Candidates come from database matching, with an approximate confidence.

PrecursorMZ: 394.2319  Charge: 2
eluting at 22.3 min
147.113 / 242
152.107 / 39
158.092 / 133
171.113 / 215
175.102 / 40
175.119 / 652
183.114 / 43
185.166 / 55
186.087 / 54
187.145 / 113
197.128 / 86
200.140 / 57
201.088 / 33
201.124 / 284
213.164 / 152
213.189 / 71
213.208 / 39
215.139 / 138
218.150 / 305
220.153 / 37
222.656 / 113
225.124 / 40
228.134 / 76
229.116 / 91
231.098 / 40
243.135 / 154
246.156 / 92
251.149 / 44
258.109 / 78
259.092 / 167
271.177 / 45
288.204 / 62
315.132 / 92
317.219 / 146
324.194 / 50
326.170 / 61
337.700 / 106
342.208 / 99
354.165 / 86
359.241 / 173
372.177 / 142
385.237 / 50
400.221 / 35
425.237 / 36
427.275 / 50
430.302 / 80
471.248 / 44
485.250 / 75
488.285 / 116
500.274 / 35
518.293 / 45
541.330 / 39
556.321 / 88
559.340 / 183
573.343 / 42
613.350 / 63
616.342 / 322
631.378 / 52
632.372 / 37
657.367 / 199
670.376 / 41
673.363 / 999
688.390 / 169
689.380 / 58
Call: VEELVAK [98%]
Modified residues: none | Neutral mass: 786.449 Da | Order taken from the database: none
Ion assignments: {"y1": 147.113, "y2": 218.150, "y3": 317.219, "y4": 430.302, "y5": 559.340, "y6": 688.390, "b2": 229.116, "b4": 471.248, "y2-H2O": 200.140, "y5-H2O": 541.330, "y6-H2O": 670.376, "a2": 201.124, "int EEL-H2O": 354.165, "int EEL": 372.177}

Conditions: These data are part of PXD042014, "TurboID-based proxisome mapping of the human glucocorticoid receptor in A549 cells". The sample was taken from Homo sapiens. Recorded for this sample: strain: A549; material: cells; extract: streptavidin pull-down of biotinylated proteins. Digestion was done with trypsin. Setup: Q Exactive HF, HCD.